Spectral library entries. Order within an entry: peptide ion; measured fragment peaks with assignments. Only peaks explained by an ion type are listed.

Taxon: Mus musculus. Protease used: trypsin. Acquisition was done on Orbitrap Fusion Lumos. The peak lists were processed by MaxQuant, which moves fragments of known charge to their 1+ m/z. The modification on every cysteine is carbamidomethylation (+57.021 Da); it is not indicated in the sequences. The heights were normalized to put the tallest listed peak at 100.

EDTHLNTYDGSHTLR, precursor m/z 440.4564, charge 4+
110.071	4	immonium H
136.076	40	immonium Y
175.119	4	y1
227.066	3	b2-H2O
239.114	3	internal TH
254.654	2	y4-H2O++
263.658	4	y4++
288.203	3	y2
326.679	5	y6-H2O++
389.251	13	y3
397.181	7	b7-H2O++
465.172	18	b4-H2O
465.725	5	y8-H2O++
466.244	7	internal THLN
525.253	2	y9++
526.306	6	y4
543.923	2	y14+++
578.257	9	b5-H2O
670.362	43	y6
692.300	21	b6-H2O
767.378	14	y7-H2O
785.389	100	y7
793.349	5	b7-H2O
948.452	18	y8
ID confidence: 0.99

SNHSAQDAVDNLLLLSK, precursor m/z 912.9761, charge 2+
110.071	2	immonium H
129.102	1	y1-H2O
147.112	1	y1
225.097	2	internal HS
234.144	5	y2
321.130	3	b3-H2O
322.114	1	b3-NH3
339.140	5	b3
347.228	4	y3
426.172	4	b4
460.312	4	y4
479.199	2	b5-H2O
497.210	2	b5
573.393	2	y5
625.267	3	b6
740.292	3	b7
800.521	3	y7
811.329	2	b8
910.392	3	b9
915.553	3	y8
1014.617	1	y9
1025.427	2	b10
1085.653	5	y10
1139.469	4	b11
1200.680	6	y11
1224.563	1	a12
1235.531	3	b12-NH3
1252.549	10	b12
1328.740	5	y12
1365.635	8	b13
1399.778	8	y13
1478.714	3	b14
1486.810	10	y14
1591.798	1	b15
1605.853	3	y15-H2O
1623.866	14	y15
1824.939	100	precursor
ID confidence: 0.99